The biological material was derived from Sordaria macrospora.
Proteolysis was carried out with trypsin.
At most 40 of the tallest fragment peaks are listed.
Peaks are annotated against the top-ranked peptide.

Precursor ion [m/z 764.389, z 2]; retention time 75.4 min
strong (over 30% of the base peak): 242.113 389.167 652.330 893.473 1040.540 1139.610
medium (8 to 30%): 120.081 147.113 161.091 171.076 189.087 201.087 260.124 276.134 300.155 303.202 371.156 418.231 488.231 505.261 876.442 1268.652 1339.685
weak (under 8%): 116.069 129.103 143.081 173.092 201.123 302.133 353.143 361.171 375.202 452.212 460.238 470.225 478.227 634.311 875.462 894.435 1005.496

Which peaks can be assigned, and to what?
imm(F) 120.081; y1-H2O 129.103; y1 147.113; a2 161.091; b2-H2O 171.076; int(TA) 173.092; b2 189.087; int(AE) 201.087; b3-H2O 242.113; b3 260.124; int(FQ) 276.134; int(AEV) 300.155; int(TAE) 302.133; y3 303.202; a4 361.171; b4-H2O 371.156; int(VFQ) 375.202; b4 389.167; y4 418.231; a5 460.238; b5-H2O 470.225; b5 488.231; y5 505.261; y6 652.330; y8-H2O 875.462; b8 876.442; y8 893.473; b9-H2O 1005.496; y9 1040.540; y10 1139.610; y11 1268.652; y12 1339.685

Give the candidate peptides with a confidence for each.
STAEVFQLFSDGVK, 99%

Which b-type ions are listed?
b2, b3, b4, b5 and b8.

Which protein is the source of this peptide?
FAD dependent oxidoreductase domain-containing protein (SMACR_02862, A0A8S8ZS38), residues 201 to 214.

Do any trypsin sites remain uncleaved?
No site was missed.